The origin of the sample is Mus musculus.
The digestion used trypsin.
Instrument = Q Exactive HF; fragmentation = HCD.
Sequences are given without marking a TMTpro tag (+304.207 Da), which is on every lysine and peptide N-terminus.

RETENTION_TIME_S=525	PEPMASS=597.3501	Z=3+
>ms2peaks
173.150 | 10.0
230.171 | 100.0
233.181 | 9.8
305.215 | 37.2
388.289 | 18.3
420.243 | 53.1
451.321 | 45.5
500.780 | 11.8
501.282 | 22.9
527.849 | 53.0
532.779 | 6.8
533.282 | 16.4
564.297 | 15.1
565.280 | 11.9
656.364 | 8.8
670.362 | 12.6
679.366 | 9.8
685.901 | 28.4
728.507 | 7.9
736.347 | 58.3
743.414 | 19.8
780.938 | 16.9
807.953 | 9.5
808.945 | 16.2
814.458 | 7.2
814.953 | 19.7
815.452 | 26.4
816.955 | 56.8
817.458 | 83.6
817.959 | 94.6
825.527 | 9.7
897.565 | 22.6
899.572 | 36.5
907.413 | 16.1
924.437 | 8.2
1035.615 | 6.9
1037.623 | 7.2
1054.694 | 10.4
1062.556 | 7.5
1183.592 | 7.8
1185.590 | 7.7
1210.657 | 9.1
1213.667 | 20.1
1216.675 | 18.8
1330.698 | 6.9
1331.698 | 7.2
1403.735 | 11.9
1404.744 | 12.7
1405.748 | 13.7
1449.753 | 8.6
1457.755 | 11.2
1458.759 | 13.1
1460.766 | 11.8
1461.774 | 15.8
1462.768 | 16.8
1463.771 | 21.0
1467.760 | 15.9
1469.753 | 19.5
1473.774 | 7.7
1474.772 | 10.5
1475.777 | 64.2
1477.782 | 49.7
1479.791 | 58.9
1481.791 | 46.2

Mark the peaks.
* 305.215 = whole tag
* 420.243 = b1
* 451.321 = y1
* 527.849 = y4++
* 564.297 = b3
* 670.362 = b8++
* 685.901 = y8++
* 736.347 = b5
* 907.413 = b7
* 1054.694 = y4

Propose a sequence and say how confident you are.
DGSGDGNKK
How sure: 0.95

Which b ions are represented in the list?
b1, b3, b5, b7 and b8.

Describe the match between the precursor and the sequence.
Since the calculated m/z is 597.3457, the error works out to +7.4 ppm.